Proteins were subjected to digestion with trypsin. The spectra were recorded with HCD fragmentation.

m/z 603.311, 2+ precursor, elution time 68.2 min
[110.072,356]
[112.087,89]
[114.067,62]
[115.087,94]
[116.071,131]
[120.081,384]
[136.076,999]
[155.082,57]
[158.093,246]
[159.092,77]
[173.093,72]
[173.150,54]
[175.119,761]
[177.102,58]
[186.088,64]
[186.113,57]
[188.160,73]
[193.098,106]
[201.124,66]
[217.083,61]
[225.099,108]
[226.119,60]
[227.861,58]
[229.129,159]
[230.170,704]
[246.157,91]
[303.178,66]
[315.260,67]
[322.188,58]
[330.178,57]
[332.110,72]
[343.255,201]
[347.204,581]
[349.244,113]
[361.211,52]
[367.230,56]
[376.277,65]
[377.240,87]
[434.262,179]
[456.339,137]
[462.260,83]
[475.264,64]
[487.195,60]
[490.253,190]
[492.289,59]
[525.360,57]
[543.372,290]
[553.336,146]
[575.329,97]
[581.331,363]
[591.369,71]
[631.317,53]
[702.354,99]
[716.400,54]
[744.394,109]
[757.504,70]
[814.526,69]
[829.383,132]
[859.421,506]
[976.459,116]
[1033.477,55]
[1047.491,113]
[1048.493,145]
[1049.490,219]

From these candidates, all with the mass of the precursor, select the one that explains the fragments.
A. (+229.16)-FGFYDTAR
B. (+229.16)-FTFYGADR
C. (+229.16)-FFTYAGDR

Best fit: A
The b and y ions that match come to 9 for A, 3 for B and 3 for C.

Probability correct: 99%
Annotation:
112.087 imm(R-NH3)
120.081 imm(F)
136.076 imm(Y)
155.082 internal TA-H2O
158.093 y1-NH3
173.093 internal TA
175.119 y1
217.083 internal DT
229.129 y2-NH3
230.170 whole tag
246.157 y2
330.178 y3-NH3
347.204 y3
349.244 a1
377.240 b1
434.262 b2
553.336 a3
581.331 b3
716.400 a4
744.394 b4
829.383 y7
859.421 b5